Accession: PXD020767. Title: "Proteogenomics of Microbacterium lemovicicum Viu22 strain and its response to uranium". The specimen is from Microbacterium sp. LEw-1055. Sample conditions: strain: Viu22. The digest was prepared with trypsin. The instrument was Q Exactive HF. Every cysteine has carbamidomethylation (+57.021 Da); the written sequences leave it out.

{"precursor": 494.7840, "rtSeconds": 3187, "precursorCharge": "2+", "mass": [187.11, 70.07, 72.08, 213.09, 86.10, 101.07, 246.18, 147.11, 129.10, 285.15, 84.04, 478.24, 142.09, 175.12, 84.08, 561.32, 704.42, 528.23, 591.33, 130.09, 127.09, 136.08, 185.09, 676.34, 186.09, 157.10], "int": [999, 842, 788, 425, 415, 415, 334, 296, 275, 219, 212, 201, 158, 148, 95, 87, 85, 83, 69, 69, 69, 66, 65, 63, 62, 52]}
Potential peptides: {"VGQLITAMR": "confident, 98%"}
PTMs: none
Calculated mass: 987.5535 Da
Matched intensity: 44%
Backbone bonds with an ion: 5 of 8
Order not shown by the fragments: V1-G2, T6-M8
Ion assignments: Imm-V = 72.08; Imm-L/I = 86.10; Imm-Q = 101.07; a2 = 129.10; b3 = 285.15; Imm-Q-17 = 84.04; y4 = 478.24; y1 = 175.12; y6 = 704.42; y5 = 591.33; b2 = 157.10